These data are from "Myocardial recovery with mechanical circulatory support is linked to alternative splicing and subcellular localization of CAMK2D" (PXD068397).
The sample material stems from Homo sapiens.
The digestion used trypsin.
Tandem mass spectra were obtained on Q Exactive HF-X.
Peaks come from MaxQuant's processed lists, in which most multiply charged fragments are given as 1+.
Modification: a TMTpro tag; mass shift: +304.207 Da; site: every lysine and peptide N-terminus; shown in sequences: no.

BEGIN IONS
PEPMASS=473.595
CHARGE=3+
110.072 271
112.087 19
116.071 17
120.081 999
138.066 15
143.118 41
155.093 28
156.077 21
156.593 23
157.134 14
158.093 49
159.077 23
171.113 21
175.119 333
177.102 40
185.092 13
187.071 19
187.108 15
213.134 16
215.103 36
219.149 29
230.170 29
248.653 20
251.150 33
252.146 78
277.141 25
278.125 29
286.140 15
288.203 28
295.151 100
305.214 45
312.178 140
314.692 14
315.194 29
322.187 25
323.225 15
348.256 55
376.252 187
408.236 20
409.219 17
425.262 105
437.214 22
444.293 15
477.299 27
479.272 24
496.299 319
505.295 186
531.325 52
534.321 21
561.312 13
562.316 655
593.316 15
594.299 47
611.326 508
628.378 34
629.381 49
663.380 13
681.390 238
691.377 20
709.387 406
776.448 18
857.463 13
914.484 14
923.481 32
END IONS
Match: AEGFVDALHR
Estimated confidence: near certain
Alternatives: none in contention
PTMs: only the fixed ones
Chemical formula: C57[13C]7H100N16[15N]2O18
Matched intensity: 88%
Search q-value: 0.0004
Taxon: Homo sapiens
Peak assignments:
- 175.119: y(1)
- 312.178: y(2)
- 156.593: y(2)^2
- 425.262: y(3)
- 213.134: y(3)^2
- 496.299: y(4)
- 248.653: y(4)^2
- 611.326: y(5)
- 857.463: y(7)
- 914.484: y(8)
- 376.252: b(1)
- 505.295: b(2)
- 562.316: b(3)
- 709.387: b(4)
- 923.481: b(6)
- 158.093: y(1)-NH3
- 295.151: y(2)-NH3
- 408.236: y(3)-NH3
- 479.272: y(4)-NH3
- 593.316: y(5)-H2O
- 594.299: y(5)-NH3
- 691.377: b(4)-H2O
- 348.256: a(1)
- 477.299: a(2)
- 534.321: a(3)
- 681.390: a(4)
- 159.077: EG-CO internal
- 187.071: EG internal
- 187.108: VD-CO internal
- 215.103: VD internal
- 251.150: LH internal
- 286.140: VDA internal
- 322.187: ALH internal
- 437.214: DALH internal
- 110.072: H immonium
- 112.087: R-NH3 immonium
- 120.081: F immonium
- 305.214: cleaved tag